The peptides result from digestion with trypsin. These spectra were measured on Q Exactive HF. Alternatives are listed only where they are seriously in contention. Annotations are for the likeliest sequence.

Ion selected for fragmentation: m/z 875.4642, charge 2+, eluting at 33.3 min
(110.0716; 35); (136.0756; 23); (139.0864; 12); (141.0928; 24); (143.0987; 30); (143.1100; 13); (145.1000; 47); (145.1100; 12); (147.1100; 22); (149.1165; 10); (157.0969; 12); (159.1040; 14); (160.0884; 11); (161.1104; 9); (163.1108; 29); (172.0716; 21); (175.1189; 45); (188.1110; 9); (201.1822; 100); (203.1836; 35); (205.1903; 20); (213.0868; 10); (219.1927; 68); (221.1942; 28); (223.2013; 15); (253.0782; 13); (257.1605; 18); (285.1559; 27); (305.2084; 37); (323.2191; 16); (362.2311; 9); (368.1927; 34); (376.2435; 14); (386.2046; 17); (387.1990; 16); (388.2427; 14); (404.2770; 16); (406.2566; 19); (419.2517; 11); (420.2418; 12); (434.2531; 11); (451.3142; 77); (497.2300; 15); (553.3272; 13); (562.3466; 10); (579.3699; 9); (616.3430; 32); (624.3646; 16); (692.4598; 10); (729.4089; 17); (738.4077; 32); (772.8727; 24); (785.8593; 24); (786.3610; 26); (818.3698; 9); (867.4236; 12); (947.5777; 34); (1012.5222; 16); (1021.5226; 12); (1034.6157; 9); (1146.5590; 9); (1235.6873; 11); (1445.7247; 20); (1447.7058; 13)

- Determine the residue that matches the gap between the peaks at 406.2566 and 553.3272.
  Subtraction gives 147.0706, which matches the residue mass of phenylalanine (F) (147.0684).

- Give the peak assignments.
  imm(Y): 136.0756
b1: 406.2566
y1: 451.3142
b2: 553.3272
b3: 624.3646
y3: 729.4089
b4: 738.4077
y6: 1012.5222
b7: 1021.5226

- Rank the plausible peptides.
  (+304.21)-TFANPADYDK(+304.21)
Confidence in the match: 99%

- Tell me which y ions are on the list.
  y1, y3 and y6.

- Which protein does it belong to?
  aconitate hydratase (C7M84_009136, A0A423UAG5), residues 728 to 737.

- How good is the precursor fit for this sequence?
  theoretical_mz=875.4670; error=-3.2 ppm.

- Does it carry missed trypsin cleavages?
  No site was missed.